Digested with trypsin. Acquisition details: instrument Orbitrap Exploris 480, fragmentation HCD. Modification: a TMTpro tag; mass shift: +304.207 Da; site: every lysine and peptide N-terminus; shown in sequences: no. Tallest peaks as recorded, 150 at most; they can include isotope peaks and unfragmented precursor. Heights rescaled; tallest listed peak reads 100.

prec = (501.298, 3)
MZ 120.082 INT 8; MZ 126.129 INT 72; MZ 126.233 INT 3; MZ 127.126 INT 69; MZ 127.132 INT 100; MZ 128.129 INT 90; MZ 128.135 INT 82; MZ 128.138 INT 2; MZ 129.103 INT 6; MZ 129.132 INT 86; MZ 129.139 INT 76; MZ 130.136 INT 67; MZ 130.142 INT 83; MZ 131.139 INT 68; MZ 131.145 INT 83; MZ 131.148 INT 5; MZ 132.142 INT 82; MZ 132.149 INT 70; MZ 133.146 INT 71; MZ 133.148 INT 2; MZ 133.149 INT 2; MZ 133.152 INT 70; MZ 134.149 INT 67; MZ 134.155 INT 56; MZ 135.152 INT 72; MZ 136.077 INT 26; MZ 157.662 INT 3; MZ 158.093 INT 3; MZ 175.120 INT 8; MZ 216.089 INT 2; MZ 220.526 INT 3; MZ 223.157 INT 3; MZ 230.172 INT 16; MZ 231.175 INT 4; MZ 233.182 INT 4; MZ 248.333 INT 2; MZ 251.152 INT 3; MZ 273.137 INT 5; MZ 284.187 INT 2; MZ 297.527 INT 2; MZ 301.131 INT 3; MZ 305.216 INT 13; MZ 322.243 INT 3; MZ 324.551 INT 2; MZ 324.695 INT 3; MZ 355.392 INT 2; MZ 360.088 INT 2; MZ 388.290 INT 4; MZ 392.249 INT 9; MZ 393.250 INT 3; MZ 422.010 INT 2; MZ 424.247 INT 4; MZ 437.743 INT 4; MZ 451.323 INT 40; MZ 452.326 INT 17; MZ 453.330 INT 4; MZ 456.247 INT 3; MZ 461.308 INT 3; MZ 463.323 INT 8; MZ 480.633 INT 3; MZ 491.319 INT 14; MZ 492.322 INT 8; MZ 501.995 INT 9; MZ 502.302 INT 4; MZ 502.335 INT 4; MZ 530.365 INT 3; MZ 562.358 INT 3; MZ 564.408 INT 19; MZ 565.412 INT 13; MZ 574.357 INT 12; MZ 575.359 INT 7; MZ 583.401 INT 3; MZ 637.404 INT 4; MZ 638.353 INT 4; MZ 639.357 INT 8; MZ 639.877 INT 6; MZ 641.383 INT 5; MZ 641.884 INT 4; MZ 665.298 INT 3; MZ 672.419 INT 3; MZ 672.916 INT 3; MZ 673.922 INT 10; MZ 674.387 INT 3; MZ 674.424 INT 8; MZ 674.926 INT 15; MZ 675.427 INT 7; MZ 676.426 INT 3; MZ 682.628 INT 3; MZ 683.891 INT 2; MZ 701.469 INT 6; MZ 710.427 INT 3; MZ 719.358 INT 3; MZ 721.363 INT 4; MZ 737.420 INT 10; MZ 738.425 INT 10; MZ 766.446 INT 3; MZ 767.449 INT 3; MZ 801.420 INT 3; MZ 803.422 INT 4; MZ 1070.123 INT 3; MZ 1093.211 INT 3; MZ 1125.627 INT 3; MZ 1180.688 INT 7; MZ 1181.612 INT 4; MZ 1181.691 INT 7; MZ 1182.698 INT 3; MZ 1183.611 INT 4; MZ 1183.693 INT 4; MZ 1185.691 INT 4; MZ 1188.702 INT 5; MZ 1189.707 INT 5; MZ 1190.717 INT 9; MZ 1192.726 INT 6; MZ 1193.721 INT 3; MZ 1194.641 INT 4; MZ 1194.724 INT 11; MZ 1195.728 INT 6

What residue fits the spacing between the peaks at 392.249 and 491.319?
The gap equals 99.070 and corresponds to valine (V), which has a residue mass of 99.068.

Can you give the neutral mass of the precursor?
By the relation M = (m/z − 1.00728) × 3, M is 1500.872 Da.

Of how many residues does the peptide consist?
The peptide has 7 residues.

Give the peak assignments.
451.323 is y1, 564.408 is y2, 701.469 is y3, 392.249 is b1, 491.319 is b2, 638.353 is b3, 801.420 is b4, 574.357 is b3-CH4SO, 737.420 is b4-CH4SO, 463.323 is a2, 136.077 is imm. Y, 305.216 is intact tag, 126.129 is reporter ion, 127.126 is reporter ion, 127.132 is reporter ion, 128.129 is reporter ion, 128.135 is reporter ion, 128.138 is reporter ion, 129.132 is reporter ion, 129.139 is reporter ion, 130.136 is reporter ion, 130.142 is reporter ion, 131.139 is reporter ion, 131.145 is reporter ion, 131.148 is reporter ion, 132.142 is reporter ion, 132.149 is reporter ion, 133.146 is reporter ion, 133.148 is reporter ion, 133.149 is reporter ion, 133.152 is reporter ion, 134.149 is reporter ion, 134.155 is reporter ion, 135.152 is reporter ion, 393.250 is b1+i, 452.326 is y1+i, 453.330 is y1+2i, 492.322 is b2+i, 565.412 is y2+i, 575.359 is b3-CH4SO+i

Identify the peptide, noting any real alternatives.
  SVM(ox)YHIK: 0.99

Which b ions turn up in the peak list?
b1, b2, b3 and b4.